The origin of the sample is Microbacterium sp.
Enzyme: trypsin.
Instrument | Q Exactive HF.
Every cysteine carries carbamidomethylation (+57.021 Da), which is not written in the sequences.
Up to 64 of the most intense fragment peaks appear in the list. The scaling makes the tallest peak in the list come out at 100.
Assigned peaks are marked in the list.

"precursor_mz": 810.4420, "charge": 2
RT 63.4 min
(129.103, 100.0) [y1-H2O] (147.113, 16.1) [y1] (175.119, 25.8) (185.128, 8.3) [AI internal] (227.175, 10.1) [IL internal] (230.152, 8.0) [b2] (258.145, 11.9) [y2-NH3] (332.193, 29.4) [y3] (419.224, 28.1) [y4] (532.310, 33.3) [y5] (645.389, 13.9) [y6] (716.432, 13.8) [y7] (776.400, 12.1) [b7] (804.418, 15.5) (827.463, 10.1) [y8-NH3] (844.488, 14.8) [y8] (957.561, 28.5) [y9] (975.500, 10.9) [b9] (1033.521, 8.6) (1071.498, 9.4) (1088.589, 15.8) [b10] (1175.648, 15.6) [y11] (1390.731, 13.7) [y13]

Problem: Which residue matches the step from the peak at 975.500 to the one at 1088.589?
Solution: The two peaks differ by 113.089; this matches leucine or isoleucine (L/I), residue mass 113.084.

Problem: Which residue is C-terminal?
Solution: Lysine [K].

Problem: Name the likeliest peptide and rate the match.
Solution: KTTNSMIQAILSGQK
ID confidence: secure, 99%
Could also be: nothing close

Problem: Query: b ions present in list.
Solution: b2, b7, b9 and b10.

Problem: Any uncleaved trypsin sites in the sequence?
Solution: Missed after K1; count 1.

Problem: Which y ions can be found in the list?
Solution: y1, y3, y4, y5, y6, y7, y8, y9, y11 and y13.